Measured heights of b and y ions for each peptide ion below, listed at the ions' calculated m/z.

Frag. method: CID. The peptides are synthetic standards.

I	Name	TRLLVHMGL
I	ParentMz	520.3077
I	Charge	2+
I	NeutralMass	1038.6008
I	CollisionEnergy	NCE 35
mass	abundance	Annotation
189.123	0.080	y2
242.666	0.020	b4++
258.156	0.020	b2
278.649	0.020	y5++
320.164	0.150	y3
360.729	0.800	b6++
371.240	0.020	b3
426.250	0.580	b7++
454.760	1.000	b8++
457.223	0.200	y4
484.324	0.110	b4
556.291	0.050	y5
583.393	0.410	b5
720.452	0.540	b6
782.459	0.030	y7
851.492	0.010	b7
908.513	0.040	b8
$$$$

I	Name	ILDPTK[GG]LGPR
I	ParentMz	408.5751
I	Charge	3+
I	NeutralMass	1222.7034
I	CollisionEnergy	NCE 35
mass	abundance	Annotation
175.119	0.020	y1
221.642	0.020	y4++
227.175	0.280	b2
272.172	0.190	y2
329.193	0.900	y3
342.202	0.570	b3
391.724	0.330	b6++
393.235	0.070	y6++
439.255	0.070	b4
441.761	1.000	y7++
442.277	0.920	y4
448.266	0.260	b7++
476.777	0.070	b8++
499.275	0.980	y8++
540.303	0.130	b5
555.817	0.340	y9++
684.415	0.010	y5
782.441	0.060	b6
$$$$

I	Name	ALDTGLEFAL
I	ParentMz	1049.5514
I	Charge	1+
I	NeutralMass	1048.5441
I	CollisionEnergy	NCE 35
mass	abundance	Annotation
401.203	0.010	b4
458.225	0.010	b5
571.309	0.050	b6
649.356	0.010	y6
700.351	0.200	b7
750.403	0.040	y7
847.420	0.530	b8
865.430	0.040	y8
918.457	1.000	b9
978.514	0.010	y9
$$$$